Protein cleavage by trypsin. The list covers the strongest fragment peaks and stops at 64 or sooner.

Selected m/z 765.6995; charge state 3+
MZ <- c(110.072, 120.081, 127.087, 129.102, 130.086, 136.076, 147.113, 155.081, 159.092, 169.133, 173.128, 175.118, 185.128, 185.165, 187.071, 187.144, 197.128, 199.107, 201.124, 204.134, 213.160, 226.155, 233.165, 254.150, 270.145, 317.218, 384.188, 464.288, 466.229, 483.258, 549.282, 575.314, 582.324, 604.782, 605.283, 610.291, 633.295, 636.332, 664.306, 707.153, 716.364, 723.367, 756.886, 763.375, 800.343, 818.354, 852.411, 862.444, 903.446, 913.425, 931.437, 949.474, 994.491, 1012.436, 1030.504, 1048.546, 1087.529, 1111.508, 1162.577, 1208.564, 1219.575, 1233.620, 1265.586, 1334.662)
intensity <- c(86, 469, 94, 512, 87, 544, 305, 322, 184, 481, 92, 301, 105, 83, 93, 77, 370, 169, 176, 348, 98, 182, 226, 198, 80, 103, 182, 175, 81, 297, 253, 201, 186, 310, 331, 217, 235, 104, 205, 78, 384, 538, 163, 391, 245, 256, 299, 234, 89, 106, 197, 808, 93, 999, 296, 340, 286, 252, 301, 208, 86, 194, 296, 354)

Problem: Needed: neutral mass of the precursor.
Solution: 2294.077 Da, i.e. (m/z − 1.00728) × 3.

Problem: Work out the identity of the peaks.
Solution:
imm. F: 120.081
y1-H2O: 129.102
y1-NH3: 130.086
y1: 147.113
b2: 187.071
y2: 204.134
internal VGP: 254.150
y3: 317.218
y4: 464.288
y11(2+): 604.782
y11(2+)+i: 605.283
y12(2+): 633.295
y6: 636.332
y7: 723.367
b8-H2O: 800.343
b8: 818.354
y8: 852.411
a9: 903.446
b9-H2O: 913.425
b9: 931.437
y9: 1012.436
b10: 1030.504
b11: 1087.529
y10: 1111.508
y11: 1208.564
y12: 1265.586

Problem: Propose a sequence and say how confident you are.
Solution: EGETSKADIVGPVC[Carbamidomethyl]ESGDFLGK 99%

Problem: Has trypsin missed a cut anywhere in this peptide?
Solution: Cleavage was missed after K6, for a total of 1.

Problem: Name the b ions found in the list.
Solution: b2, b8, b9, b10 and b11.